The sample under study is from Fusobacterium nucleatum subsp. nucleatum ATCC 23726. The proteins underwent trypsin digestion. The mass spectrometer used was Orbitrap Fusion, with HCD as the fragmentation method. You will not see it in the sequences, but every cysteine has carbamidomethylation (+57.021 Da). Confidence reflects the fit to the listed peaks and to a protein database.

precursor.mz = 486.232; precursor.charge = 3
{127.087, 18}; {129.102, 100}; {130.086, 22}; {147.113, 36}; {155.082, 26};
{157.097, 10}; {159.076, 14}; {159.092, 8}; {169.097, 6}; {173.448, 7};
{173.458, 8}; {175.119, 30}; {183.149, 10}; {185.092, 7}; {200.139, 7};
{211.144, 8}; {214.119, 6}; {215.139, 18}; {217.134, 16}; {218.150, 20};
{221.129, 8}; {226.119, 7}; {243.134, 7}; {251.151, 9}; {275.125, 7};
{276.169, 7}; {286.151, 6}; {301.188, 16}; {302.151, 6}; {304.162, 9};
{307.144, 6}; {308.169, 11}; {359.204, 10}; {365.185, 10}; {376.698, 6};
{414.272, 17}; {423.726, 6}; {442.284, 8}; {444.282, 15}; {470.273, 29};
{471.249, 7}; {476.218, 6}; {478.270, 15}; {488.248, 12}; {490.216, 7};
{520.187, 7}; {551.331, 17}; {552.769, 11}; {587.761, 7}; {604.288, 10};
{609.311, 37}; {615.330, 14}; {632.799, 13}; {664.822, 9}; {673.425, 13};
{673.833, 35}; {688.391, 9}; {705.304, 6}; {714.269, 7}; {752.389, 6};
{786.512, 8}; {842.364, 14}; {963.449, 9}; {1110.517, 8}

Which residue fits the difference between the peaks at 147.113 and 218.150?
The gap is 71.037, which matches alanine (A), residue mass 71.037.

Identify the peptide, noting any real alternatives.
KGPFCDHHLM(+15.99)AK, 99%

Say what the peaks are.
147.113 -> y1, 218.150 -> y2, 365.185 -> y3, 478.270 -> y4, 615.330 -> y5, 308.169 -> y5²⁺, 752.389 -> y6, 376.698 -> y6²⁺, 587.761 -> y9²⁺, 705.304 -> b6, 842.364 -> b7, 490.216 -> b8²⁺, 129.102 -> y1-H2O, 130.086 -> y1-NH3, 200.139 -> y2-H2O, 301.188 -> y3-CH4SO, 414.272 -> y4-CH4SO, 551.331 -> y5-CH4SO, 276.169 -> y5-CH4SO²⁺, 688.391 -> y6-CH4SO, 963.449 -> y8-CH4SO, 1110.517 -> y9-CH4SO, 169.097 -> b2-NH3, 302.151 -> internal GPF, 520.187 -> internal PFCD

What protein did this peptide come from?
Small ribosomal subunit protein uS19 (rpsS, Q8RIF9), residues 7 to 18.

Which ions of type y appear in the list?
y1, y2, y3, y4, y5, y6 and y9.